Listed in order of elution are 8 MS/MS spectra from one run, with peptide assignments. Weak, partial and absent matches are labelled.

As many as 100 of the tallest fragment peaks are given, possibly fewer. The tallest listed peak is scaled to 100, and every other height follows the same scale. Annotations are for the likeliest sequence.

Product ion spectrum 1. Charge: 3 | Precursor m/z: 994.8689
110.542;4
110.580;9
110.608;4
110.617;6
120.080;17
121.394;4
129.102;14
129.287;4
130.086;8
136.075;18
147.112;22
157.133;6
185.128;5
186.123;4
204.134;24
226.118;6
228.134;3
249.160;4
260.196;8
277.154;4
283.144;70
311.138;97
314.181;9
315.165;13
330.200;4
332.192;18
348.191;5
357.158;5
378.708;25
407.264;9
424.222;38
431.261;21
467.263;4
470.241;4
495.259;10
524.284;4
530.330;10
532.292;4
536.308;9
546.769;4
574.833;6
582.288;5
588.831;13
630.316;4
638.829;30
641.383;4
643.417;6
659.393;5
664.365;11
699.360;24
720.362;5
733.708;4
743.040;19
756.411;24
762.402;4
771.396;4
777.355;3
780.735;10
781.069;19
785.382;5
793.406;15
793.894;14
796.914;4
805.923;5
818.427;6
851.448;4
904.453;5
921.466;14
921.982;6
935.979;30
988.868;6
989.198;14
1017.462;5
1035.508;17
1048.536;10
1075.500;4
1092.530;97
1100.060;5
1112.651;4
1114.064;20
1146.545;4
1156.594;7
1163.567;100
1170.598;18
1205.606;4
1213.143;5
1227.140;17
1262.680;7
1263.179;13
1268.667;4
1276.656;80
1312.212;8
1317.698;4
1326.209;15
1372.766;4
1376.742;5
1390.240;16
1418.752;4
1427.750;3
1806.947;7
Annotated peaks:
147.112: y(1)
204.134: y(2)
332.192: y(3)
431.261: y(4)
530.330: y(5)
643.417: y(6)
1112.651: y(10)
1372.766: y(12)
1806.947: y(16)
186.123: b(3)++
641.383: b(5)
756.411: b(6)
378.708: b(6)++
532.292: b(9)++
588.831: b(10)++
762.402: b(13)++
805.923: b(14)++
935.979: b(16)++
1048.536: b(18)++
1114.064: b(19)++
1170.598: b(20)++
1227.140: b(21)++
1326.209: b(23)++
1390.240: b(24)++
1418.752: b(25)++
129.102: y(1)-H2O
130.086: y(1)-NH3
314.181: y(3)-H2O
315.165: y(3)-NH3
796.914: b(14)-H2O++
1317.698: b(23)-NH3++
988.868: parent-H2O+++
989.198: parent-NH3+++
357.158: internal-PQM
470.241: internal-PQMI
136.075: immonium Y
Peptide call: RTLNRN[Deamidated]GLHLPSYSPYPQMIIVVQGK
Match confidence: 0.98

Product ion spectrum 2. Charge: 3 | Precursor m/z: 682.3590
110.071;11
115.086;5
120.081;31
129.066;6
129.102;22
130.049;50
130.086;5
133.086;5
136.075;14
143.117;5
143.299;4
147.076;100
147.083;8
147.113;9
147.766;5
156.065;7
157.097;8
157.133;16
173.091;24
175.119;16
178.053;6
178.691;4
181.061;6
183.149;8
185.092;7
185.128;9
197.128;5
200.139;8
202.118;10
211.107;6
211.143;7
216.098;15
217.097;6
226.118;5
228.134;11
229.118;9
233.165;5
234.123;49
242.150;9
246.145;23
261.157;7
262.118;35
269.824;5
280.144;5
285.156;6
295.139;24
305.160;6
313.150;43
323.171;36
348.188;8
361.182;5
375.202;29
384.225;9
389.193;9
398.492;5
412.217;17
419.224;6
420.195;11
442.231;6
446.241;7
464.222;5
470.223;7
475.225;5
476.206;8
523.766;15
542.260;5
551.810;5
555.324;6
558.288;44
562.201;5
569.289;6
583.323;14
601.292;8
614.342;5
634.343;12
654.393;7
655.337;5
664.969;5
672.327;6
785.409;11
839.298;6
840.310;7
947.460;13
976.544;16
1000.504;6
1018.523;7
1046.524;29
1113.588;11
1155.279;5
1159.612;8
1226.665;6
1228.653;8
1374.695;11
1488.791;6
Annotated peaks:
147.076: y(1)
246.145: y(2)
558.288: y(5)
262.118: b(2)
375.202: b(3)
446.241: b(4)
947.460: b(9)
1046.524: b(10)
523.766: b(10)++
1159.612: b(11)
1374.695: b(13)
129.066: y(1)-H2O
130.049: y(1)-NH3
228.134: y(2)-H2O
229.118: y(2)-NH3
234.123: a(2)
216.098: internal-AGS
242.150: internal-LAG
295.139: internal-PSQ-H2O
313.150: internal-PSQ
412.217: internal-PSQV
442.231: internal-DNVI
120.081: immonium F
Peptide call: NFLAGSKDNVISQIPSQVQ
Match confidence: 0.99

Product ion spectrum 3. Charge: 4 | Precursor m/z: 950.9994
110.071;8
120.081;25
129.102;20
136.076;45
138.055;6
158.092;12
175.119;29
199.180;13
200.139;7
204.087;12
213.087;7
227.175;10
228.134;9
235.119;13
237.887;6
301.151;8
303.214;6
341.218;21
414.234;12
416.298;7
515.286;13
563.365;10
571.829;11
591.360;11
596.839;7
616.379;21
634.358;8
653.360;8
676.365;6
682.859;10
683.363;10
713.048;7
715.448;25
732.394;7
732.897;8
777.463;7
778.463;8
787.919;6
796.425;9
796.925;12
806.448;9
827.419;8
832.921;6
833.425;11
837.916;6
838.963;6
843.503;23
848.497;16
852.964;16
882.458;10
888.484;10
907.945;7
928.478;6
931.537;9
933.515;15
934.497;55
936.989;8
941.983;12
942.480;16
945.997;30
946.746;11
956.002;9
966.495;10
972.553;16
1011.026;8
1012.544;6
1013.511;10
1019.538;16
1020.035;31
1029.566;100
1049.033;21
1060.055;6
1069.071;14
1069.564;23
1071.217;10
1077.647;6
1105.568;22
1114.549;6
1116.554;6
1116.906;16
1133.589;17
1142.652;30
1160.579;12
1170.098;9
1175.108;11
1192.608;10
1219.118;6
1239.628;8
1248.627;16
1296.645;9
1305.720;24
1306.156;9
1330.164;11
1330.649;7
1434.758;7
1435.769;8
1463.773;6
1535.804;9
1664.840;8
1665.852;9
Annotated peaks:
175.119: y(1)
303.214: y(2)
416.298: y(3)
616.379: y(5)
715.448: y(6)
843.503: y(7)
972.553: y(8)
1029.566: y(9)
515.286: y(9)++
1142.652: y(10)
571.829: y(10)++
1305.720: y(11)
653.360: y(11)++
1434.758: y(12)
1535.804: y(13)
1664.840: y(14)
832.921: y(14)++
882.458: y(15)++
956.002: y(16)++
1013.511: y(17)++
1049.033: y(18)++
1105.568: y(19)++
1219.118: y(21)++
1116.554: y(30)+++
227.175: b(2)
341.218: b(3)
591.360: b(5)
777.463: b(7)
848.497: b(8)
1077.647: b(10)
596.839: b(11)++
682.859: b(13)++
1463.773: b(14)
732.394: b(14)++
796.425: b(15)++
852.964: b(16)++
888.484: b(17)++
945.997: b(18)++
1019.538: b(19)++
1069.071: b(20)++
713.048: b(20)+++
1133.589: b(21)++
1248.627: b(23)++
1330.164: b(24)++
158.092: y(1)-NH3
200.139: y(3)-NH3++
1012.544: y(9)-NH3
1160.579: y(20)-H2O++
1296.645: y(23)-NH3++
931.537: b(9)-H2O
787.919: b(15)-NH3++
936.989: b(18)-H2O++
1011.026: b(19)-NH3++
1060.055: b(20)-H2O++
1175.108: b(22)-H2O++
1239.628: b(23)-H2O++
199.180: a(2)
563.365: a(5)
946.746: parent-NH3++++
228.134: internal-LN
301.151: internal-KN[Deamidated]G
110.071: immonium H
120.081: immonium F
136.076: immonium Y
683.363: b(13)++ isotope
732.897: b(14)++ isotope
796.925: b(15)++ isotope
833.425: y(14)++ isotope
1020.035: b(19)++ isotope
1069.564: b(20)++ isotope
1435.769: y(12) isotope
1665.852: y(14) isotope
Peptide call: LLNLHSVATKN[Deamidated]GDVQLADFVETEYLGEQVEAIKR
Match confidence: 0.98

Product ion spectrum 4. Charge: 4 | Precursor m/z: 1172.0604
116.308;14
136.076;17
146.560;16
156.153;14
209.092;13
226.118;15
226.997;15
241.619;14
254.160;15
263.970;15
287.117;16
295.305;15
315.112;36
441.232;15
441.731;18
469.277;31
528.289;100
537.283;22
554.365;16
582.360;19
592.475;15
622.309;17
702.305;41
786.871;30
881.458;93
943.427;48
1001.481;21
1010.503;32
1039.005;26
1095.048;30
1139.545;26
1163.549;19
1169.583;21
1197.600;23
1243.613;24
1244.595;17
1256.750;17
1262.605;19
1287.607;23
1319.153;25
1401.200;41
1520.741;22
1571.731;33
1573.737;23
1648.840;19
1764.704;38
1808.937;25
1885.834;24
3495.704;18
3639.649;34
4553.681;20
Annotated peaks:
528.289: y(4)
881.458: y(7)
441.232: y(7)++
1010.503: y(8)
1139.545: y(9)
1571.731: y(13)
1885.834: y(16)
943.427: y(16)++
254.160: b(2)
1001.481: b(9)
1243.613: b(11)
622.309: b(11)++
1095.048: b(19)++
1262.605: b(22)++
1319.153: b(23)++
226.118: internal-PQ
315.112: internal-PGC[Carbamidomethyl]
136.076: immonium Y
Peptide call: RPSYTNGPQEIYIQQGK[Carboxymethyl]GIFGMIYPGC[Carbamidomethyl]PSTFEEPQQPQQR
Match confidence: 0.35

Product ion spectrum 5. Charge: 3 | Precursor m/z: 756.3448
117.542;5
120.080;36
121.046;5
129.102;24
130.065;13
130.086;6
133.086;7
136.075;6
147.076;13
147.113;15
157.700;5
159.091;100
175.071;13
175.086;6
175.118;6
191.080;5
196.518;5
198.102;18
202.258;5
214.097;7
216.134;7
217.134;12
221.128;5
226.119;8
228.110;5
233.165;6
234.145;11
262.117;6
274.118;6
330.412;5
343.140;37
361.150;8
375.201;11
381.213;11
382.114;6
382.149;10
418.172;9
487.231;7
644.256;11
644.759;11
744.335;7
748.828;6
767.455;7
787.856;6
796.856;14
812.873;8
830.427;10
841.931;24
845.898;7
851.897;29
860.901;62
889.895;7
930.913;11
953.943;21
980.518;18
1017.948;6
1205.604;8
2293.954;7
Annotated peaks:
147.113: y(1)
234.145: y(2)
381.213: y(3)
980.518: y(8)
860.901: y(15)++
953.943: y(16)++
175.071: b(2)
361.150: b(3)
644.256: b(11)++
129.102: y(1)-H2O
130.086: y(1)-NH3
216.134: y(2)-H2O
851.897: y(15)-H2O++
343.140: b(3)-H2O
147.076: a(2)
226.119: internal-PQ
262.117: internal-FN
274.118: internal-SW
375.201: internal-FNI
487.231: internal-PQFN
120.080: immonium F
159.091: immonium W
644.759: b(11)++ isotope
Peptide call: SSWWPFGGESKPQFNIFSK + a calcium ion in place of two protons (+37.947 Da) (site open)
Match confidence: 0.40

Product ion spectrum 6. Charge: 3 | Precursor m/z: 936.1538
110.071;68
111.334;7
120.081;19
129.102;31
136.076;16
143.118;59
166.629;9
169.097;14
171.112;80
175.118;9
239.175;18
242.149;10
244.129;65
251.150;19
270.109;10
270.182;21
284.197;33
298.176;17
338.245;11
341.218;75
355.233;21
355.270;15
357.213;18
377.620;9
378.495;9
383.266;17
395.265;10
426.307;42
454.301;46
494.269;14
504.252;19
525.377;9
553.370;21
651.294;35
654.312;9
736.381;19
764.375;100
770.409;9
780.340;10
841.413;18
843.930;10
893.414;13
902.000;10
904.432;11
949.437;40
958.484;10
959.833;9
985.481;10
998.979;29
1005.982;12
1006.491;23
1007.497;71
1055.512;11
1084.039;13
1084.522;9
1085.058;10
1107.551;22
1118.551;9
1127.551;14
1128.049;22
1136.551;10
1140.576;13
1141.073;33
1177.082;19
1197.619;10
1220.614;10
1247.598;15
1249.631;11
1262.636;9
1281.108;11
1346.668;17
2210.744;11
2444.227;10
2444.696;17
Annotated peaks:
244.129: y(3)
357.213: y(4)
494.269: y(5)
1007.497: y(10)
504.252: y(10)++
1249.631: y(12)
1084.039: y(20)++
1127.551: y(21)++
1177.082: y(22)++
171.112: b(2)
284.197: b(3)
341.218: b(4)
454.301: b(5)
553.370: b(6)
770.409: b(15)-H2O++
143.118: a(2)
426.307: a(5)
525.377: a(6)
169.097: internal-PA
251.150: internal-IH
270.109: internal-PGD
270.182: internal-VLG
383.266: internal-VLGL
651.294: internal-PGDMIH
110.071: immonium H
1128.049: y(21)++ isotope
Peptide call: AVLGLVSESETEKITLEPGDMIHIPAG
Match confidence: 0.90

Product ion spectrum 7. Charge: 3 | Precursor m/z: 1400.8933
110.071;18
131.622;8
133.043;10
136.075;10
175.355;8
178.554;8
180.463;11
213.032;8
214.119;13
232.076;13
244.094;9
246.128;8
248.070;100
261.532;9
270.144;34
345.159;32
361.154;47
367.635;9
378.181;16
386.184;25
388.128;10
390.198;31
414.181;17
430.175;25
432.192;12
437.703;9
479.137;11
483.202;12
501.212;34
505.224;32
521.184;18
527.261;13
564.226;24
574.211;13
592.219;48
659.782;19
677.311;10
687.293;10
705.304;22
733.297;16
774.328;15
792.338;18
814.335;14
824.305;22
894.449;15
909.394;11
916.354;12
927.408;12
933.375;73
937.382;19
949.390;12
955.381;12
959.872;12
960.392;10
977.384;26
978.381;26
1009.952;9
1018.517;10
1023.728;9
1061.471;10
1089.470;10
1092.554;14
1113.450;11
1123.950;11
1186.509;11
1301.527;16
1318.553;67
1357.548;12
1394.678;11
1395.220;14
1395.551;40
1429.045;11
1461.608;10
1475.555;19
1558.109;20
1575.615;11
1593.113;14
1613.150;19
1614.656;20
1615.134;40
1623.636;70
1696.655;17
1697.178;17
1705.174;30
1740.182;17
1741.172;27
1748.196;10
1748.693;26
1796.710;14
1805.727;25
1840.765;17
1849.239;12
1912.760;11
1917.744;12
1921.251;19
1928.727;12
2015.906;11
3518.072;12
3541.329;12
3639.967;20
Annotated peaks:
390.198: y(3)
505.224: y(4)
933.375: y(8)
1061.471: y(9)
1318.553: y(11)
659.782: y(11)++
1917.744: y(15)
1123.950: y(18)++
1395.551: y(22)++
1475.555: y(23)++
1623.636: y(26)++
1705.174: y(27)++
1748.693: y(28)++
1840.765: y(30)++
248.070: b(2)
361.154: b(3)
521.184: b(4)
592.219: b(5)
705.304: b(6)
792.338: b(7)
244.094: y(2)-H2O
916.354: y(8)-NH3
1301.527: y(11)-NH3
1615.134: y(26)-NH3++
1696.655: y(27)-NH3++
1740.182: y(28)-NH3++
1796.710: y(29)-NH3++
574.211: b(5)-H2O
687.293: b(6)-H2O
774.328: b(7)-H2O
937.382: b(8)-H2O
564.226: a(5)
677.311: a(6)
1395.220: parent-NH3+++
232.076: internal-C[Carbamidomethyl]A
345.159: internal-IC[Carbamidomethyl]A
386.184: internal-PC[Carbamidomethyl]K
432.192: internal-C[Carbamidomethyl]ALS
133.043: immonium C(cam)
136.075: immonium Y
Peptide call: SC[Carbamidomethyl]IC[Carbamidomethyl]ALSYPAQC[Carbamidomethyl]FC[Carbamidomethyl]VDITDFC[Carbamidomethyl]YEPC[Carbamidomethyl]KPSEDDKEN with a sodium ion in place of a proton (+21.982 Da) (unlocalised)
Match confidence: 0.40

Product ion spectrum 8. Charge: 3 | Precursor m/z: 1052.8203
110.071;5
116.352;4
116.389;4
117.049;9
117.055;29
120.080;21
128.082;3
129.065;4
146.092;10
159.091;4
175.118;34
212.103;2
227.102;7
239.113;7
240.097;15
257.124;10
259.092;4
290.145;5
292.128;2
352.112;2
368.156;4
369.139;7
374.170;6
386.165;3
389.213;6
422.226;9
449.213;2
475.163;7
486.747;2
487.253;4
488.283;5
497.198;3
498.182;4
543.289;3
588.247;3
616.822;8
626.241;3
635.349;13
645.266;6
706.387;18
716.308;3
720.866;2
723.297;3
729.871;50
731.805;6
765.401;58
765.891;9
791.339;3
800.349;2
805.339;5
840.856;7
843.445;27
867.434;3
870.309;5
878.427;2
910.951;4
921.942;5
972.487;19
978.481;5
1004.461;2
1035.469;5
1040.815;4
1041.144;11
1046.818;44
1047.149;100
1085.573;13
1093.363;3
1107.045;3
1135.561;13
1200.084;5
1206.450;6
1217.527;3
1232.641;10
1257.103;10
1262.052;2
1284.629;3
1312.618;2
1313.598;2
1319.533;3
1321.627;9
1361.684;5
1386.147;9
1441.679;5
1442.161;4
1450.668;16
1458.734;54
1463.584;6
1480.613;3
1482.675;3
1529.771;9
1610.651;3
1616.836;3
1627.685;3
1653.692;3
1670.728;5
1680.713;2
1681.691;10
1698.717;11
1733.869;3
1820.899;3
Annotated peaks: nothing assigned
Peptide call: no reliable match

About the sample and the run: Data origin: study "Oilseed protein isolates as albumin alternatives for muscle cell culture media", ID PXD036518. Sample details: organism: Glycine max; material: soybean protein isolate; extract: alkaline extraction, acid precipitation, soluble at pH 7.2, ultrafiltration 3 kDa. Proteolysis: trypsin. Fragmentation was carried out by HCD, with Orbitrap Exploris 480 as the instrument.